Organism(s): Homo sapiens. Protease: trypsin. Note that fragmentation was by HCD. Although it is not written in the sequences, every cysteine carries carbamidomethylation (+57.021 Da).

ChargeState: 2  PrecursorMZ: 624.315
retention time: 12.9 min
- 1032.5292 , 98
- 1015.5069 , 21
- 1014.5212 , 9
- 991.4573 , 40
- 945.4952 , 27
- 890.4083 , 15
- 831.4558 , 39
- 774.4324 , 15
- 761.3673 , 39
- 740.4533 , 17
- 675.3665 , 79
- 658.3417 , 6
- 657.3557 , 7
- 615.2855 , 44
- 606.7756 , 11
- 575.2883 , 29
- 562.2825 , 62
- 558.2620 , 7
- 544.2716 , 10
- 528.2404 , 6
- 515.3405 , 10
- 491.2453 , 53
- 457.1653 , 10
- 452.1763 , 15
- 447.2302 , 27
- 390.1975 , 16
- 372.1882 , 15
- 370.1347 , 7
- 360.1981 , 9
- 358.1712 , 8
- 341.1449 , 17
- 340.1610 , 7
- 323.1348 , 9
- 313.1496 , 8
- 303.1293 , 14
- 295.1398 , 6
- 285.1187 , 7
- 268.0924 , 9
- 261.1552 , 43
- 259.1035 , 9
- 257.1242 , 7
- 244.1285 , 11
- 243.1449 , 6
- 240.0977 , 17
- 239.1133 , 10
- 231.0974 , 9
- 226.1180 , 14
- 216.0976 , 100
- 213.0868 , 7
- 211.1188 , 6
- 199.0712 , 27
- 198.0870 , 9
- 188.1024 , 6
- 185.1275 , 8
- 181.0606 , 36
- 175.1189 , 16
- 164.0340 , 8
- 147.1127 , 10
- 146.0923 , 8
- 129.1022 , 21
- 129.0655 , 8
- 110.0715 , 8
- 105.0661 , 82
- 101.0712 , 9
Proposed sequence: SQSNGVLATENK (firm)
Modified residues: none; Chemical formula: C50H86N16O21; Calculated monoisotopic mass: 1246.6153 Da; Bond coverage: 10 of 11; Species: Homo sapiens
Fragment ions: 101.07 (immonium Q), 129.10 (y1-H2O+), 147.11 (y1+), 185.13 (LA internal), 188.10 (a2+), 198.09 (b2-H2O+), 199.07 (b2-NH3+), 213.09 (TE-H2O internal), 216.10 (b2+), 231.10 (TE internal), 243.14 (y2-H2O+), 244.13 (y2-NH3+), 259.10 (SNG internal), 261.16 (y2+), 285.12 (b3-H2O+), 303.13 (b3+), 358.17 (SNGV internal), 372.19 (y3-H2O+), 390.20 (y3+), 457.17 (b5-NH3+), 491.25 (y4+), 544.27 (y5-H2O+), 562.28 (y5+), 657.36 (y6-H2O+), 658.34 (y6-NH3+), 675.37 (y6+), 774.43 (y7+), 831.46 (y8+), 945.50 (y9+), 1014.52 (y10-H2O+), 1015.51 (y10-NH3+), 1032.53 (y10+)